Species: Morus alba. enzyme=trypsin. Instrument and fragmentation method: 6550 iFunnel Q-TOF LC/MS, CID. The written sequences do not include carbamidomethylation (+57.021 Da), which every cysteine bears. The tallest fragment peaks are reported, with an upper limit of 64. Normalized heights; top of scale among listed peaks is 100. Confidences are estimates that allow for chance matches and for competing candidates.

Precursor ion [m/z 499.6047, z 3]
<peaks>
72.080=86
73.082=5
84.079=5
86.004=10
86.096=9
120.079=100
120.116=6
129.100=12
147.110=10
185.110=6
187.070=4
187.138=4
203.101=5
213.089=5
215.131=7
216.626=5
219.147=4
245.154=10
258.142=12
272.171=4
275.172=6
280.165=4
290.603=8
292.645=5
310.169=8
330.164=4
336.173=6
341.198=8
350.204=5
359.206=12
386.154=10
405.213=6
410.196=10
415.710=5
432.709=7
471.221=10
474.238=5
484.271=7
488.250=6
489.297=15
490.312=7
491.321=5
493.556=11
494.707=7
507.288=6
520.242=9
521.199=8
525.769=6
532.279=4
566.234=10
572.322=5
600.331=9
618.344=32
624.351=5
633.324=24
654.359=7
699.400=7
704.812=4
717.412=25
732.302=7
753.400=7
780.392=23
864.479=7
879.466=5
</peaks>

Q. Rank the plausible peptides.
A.
1. KFEDIFVETLQK, 99%

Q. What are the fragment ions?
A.
| m/z | ion |
|---|---|
| 120.079 | imm. F |
| 72.080 | imm. V |
| 618.344 | y5 |
| 717.412 | y6 |
| 633.324 | b5 |
| 780.392 | b6 |
| 489.297 | y4 |
| 359.206 | y6++ |
| 258.142 | y2-NH3 |
| 245.154 | y4++ |
| 600.331 | y5-H2O |
| 86.096 | imm. L/I |
| 520.242 | b4 |
| 699.400 | y6-H2O |
| 864.479 | y7 |
| 405.213 | b3 |
| 275.172 | y2 |
| 73.082 | imm. V iso1 |
| 350.204 | y6-H2O++ |
| 879.466 | b7 |
| 84.079 | imm. K-NH3 |
| 330.164 | int VET |

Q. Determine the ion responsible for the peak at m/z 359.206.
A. m/z 359.206: y6++, the last 6 residues (VETLQK), charge 2+.